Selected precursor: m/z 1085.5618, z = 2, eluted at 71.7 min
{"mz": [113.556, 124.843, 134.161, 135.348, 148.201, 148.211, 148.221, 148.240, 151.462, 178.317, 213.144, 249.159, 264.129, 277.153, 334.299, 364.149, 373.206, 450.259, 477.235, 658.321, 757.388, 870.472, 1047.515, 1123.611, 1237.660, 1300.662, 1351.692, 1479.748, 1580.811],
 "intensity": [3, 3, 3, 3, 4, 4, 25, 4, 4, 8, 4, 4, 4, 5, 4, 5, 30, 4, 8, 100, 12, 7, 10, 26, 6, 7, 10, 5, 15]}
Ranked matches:
* LYEALTQNNPGVIVPGMPEK	0.99
Elemental formula: C97H156N24O30S
Calculated monoisotopic mass: 2169.1140 Da
Backbone bonds with an ion: 11 of 19
Observed mass: 2169.109 Da
Order taken from the database: L1-Y2, E3-A4, P10-V12, P15-M17, P18-K20
Fragment annotation:
249.159  a2
277.153  b2
364.149  int YEA
373.206  y3
477.235  b4
658.321  y6
757.388  y7
870.472  y8
1047.515  b9
1123.611  y11
1237.660  y12
1300.662  b12
1351.692  y13
1479.748  y14
1580.811  y15

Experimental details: The study's record names Yarrowia lipolytica and Rhodotorula toruloides. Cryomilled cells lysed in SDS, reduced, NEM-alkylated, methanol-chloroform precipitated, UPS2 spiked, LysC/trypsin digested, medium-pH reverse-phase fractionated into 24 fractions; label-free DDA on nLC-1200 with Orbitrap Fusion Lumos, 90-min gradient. Conditions of this sample: strain: IFO0880; material: cells; method: label-free data-dependent acquisition, Orbitrap Fusion Lumos. Peptides were produced with trypsin as the protease. Fragmentation method: HCD.